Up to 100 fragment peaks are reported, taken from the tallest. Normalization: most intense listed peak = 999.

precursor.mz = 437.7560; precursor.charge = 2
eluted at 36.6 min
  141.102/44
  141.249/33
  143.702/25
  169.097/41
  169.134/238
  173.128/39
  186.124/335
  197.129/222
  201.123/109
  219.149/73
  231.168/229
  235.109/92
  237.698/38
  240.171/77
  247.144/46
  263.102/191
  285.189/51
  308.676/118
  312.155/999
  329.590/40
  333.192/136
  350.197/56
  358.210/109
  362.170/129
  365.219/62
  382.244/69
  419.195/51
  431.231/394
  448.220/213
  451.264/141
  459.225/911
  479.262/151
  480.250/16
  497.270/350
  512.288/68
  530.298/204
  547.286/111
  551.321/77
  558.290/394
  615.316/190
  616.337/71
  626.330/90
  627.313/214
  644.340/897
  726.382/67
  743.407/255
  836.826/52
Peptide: GKPVDFVL (0.98)
Modified residues: none
Molecular formula: C42H67N9O11
Precursor mass error: +1.6 ppm
Intensity explained: 61%
Bond coverage: 5 of 7
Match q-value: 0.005
Ions assigned:
  169.097 b2-17
  186.124 b2
  231.168 y2
  312.155 internal PVD
  362.170 internal VDF
  365.219 b4-17
  382.244 b4
  459.225 internal PVDF
  479.262 b5-18
  480.250 b5-17
  497.270 b5
  558.290 internal PVDFV
  626.330 b6-18
  627.313 b6-17
  644.340 b6
  726.382 b7-17
  743.407 b7

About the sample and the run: Organism: Arabidopsis thaliana. Peptides were produced with trypsin as the protease.